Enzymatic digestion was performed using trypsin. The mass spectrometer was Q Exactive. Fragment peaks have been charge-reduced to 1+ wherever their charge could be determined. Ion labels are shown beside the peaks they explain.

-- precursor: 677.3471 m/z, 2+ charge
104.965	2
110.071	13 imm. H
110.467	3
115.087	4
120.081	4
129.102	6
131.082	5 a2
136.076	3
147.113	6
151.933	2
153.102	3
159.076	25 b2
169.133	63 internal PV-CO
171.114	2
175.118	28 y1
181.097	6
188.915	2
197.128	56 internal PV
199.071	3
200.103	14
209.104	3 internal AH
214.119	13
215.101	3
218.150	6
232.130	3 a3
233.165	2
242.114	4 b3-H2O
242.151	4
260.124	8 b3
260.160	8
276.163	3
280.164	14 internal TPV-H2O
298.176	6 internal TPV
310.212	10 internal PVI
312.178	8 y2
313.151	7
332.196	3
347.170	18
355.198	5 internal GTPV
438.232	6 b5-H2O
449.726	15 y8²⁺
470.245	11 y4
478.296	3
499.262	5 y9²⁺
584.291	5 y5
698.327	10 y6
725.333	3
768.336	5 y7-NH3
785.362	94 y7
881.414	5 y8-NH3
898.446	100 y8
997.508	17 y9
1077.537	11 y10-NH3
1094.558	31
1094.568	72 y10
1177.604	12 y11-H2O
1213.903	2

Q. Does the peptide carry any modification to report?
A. No reportable modification.

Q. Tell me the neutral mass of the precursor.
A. 1352.680 Da; that is (m/z − 1.00728) times 2.

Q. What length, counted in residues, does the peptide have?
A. 13 residues in total.

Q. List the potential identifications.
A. TGTPVISNNSAHR - 99%